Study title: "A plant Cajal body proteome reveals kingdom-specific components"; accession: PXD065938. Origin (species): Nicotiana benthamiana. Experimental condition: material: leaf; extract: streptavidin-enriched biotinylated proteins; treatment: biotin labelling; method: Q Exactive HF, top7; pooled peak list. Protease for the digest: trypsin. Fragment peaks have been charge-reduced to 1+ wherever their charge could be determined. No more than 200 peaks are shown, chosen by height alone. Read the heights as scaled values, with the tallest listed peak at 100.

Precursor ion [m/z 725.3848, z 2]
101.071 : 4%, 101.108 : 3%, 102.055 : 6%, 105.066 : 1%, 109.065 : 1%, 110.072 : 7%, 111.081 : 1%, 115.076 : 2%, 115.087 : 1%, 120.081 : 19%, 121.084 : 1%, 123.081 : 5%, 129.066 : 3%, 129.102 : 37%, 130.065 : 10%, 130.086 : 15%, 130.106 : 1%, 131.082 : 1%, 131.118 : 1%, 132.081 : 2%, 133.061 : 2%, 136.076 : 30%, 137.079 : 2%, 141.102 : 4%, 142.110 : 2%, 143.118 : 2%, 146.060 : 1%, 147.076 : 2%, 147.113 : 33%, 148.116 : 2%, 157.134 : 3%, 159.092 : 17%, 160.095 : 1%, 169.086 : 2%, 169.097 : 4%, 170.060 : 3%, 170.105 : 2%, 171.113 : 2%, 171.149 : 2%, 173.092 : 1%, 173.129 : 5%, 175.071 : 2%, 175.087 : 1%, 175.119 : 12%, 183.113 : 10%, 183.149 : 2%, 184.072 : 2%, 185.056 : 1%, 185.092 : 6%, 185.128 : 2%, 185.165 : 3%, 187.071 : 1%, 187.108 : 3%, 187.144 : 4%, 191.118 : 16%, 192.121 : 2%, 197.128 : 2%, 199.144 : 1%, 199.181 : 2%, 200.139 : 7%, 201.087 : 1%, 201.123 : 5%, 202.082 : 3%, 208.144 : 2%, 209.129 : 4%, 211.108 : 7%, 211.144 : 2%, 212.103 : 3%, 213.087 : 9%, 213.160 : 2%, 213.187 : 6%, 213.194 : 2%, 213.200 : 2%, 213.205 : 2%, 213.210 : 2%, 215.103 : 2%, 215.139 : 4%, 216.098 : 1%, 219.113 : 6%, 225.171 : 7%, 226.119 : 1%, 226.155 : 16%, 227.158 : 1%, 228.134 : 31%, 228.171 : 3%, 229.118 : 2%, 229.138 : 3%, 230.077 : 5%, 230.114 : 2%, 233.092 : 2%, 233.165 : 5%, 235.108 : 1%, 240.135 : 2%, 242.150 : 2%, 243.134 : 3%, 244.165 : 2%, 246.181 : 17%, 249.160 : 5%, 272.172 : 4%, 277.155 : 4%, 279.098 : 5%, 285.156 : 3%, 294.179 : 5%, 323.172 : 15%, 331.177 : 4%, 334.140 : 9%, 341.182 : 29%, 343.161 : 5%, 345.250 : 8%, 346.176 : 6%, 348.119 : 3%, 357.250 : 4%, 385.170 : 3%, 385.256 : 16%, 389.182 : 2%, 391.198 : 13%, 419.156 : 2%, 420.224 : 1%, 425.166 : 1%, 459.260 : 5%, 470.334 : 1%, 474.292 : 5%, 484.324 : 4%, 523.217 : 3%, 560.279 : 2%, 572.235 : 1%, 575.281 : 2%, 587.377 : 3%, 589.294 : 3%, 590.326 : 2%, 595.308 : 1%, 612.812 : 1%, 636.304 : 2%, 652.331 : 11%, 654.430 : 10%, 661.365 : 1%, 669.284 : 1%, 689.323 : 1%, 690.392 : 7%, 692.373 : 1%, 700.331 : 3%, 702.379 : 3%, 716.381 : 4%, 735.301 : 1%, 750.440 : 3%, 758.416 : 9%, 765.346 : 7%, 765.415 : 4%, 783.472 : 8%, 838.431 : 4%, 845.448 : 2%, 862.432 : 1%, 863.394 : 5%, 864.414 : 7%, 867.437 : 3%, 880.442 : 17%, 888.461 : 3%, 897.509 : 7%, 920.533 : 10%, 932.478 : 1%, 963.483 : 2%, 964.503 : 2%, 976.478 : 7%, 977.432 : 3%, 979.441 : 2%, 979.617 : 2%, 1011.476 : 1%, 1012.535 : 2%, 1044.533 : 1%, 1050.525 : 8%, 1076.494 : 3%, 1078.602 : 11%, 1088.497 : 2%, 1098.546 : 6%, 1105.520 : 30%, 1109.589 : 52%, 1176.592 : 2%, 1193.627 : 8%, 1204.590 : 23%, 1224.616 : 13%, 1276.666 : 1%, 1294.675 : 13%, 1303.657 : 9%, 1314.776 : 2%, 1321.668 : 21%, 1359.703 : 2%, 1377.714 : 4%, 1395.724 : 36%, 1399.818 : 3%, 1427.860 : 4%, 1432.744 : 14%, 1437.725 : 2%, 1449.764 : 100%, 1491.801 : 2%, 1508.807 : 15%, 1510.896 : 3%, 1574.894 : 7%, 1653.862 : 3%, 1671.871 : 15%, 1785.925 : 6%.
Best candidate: KPDPDFYLEVVK, 0.99
PTMs: none; Formula: C69H104N14O20; Calculated monoisotopic mass: 1448.7551 Da; Precursor error: -0.1 ppm; Explained intensity: 45%; Bond coverage: 11 of 11; Neutral mass: 1448.755 Da; Residues whose order the peaks leave open: none
Fragment ions: y(1) (147.113); y(2) (246.181); y(3) (345.250); y(4) (474.292); y(5) (587.377); y(6) (750.440); y(7) (897.509); y(8) (1012.535); y(9) (1109.589); y(10) (1224.616); y(10)^2+ (612.812); y(11) (1321.668); b(2) (226.155); b(3) (341.182); b(6) (700.331); b(7) (863.394); b(8) (976.478); b(9) (1105.520); b(10) (1204.590); b(11) (1303.657); b(11)^2+ (652.331); y(1)-H2O (129.102); y(1)-NH3 (130.086); y(2)-H2O (228.171); b(2)-H2O (208.144); b(2)-NH3 (209.129); b(3)-H2O (323.172); b(4)-H2O (420.224); b(9)-NH3 (1088.497); a(1) (101.108); a(10) (1176.592); precursor-H2O^2+ (716.381); precursor (1449.764); int(PDPD) (425.166); int(PDFY) (523.217); int(PDPDF) (572.235); int(PDFYL) (636.304); int(PDPDFY) (735.301); int(PDFYLE) (765.346); immonium E (102.055); immonium F (120.081); immonium Y (136.076); immonium F 13C (121.084); y(1)-H2O 13C (130.106); immonium Y 13C (137.079); y(1) 13C (148.116); b(2) 13C (227.158)